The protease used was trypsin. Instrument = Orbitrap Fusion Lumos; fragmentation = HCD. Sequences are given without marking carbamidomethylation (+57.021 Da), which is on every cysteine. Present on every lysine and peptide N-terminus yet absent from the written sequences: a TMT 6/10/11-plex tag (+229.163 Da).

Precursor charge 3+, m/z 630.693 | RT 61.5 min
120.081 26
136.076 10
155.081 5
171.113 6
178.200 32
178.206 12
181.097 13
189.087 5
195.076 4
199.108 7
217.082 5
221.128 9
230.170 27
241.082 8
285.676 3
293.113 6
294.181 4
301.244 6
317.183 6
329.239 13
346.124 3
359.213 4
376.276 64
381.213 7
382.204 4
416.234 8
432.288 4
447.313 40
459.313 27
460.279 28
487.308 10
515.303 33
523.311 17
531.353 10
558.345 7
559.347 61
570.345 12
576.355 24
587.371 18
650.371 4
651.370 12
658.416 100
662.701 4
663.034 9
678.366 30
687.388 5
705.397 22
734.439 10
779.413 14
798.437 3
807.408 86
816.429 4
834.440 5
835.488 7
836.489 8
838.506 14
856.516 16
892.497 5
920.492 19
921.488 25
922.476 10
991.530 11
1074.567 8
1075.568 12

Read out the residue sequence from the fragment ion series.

Precursor record: m/z 630.693 | charge 3+ | neutral mass 1889.057 Da.

y series, C-terminal end first, starting from the mass of water plus a proton (19.018):
y1 376.276: +357.258 = K(+229.16)
y2 447.313: +71.037 = A
y3 576.355: +129.042 = E
y4 705.397: +129.042 = E
y5 834.440: +129.043 = E
From the end of the y ladder to the whole peptide (MH+): 1055.62 = residues left unassigned

Start at 1.007 (a proton) and follow the b series from the N-terminus:
b1 329.239: +328.232 = V with the terminal +229.16
b2 460.279: +131.040 = M
b3 559.347: +99.068 = V
b4 658.416: +99.069 = V
b6 856.516: +198.100 = a mass that would fit P + T

The complement of y 834.440 lies 200.12 from b 856.516: a mass that would fit L/I + S, or T + V

Putting the steps together: VMVV<gap 198.100><gap 200.12>EEEAK. This is not a full sequence.

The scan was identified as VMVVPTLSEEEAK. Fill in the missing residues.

PT accounts for the 198.100 gap (calc. 198.100).
LS accounts for the 200.12 gap (calc. 200.116).
Calculated mass 1889.059 Da; observed 1889.057 Da.

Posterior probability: 99%
Annotated peaks: int(PT-CO) = 171.11 | int(PT-H2O) = 181.10 | int(SE-CO) = 189.09 | int(PT) = 199.11 | int(SE) = 217.08 | whole tag = 230.17 | a1 = 301.24 | b1 = 329.24 | int(SEE) = 346.12 | y1 = 376.28 | a2 = 432.29 | y2 = 447.31 | b2 = 460.28 | a3 = 531.35 | y3-H2O = 558.35 | b3 = 559.35 | y3 = 576.36 | b4 = 658.42 | y4-H2O = 687.39 | y4 = 705.40 | y5-H2O = 816.43 | y5 = 834.44 | b6-H2O = 838.51 | b6 = 856.52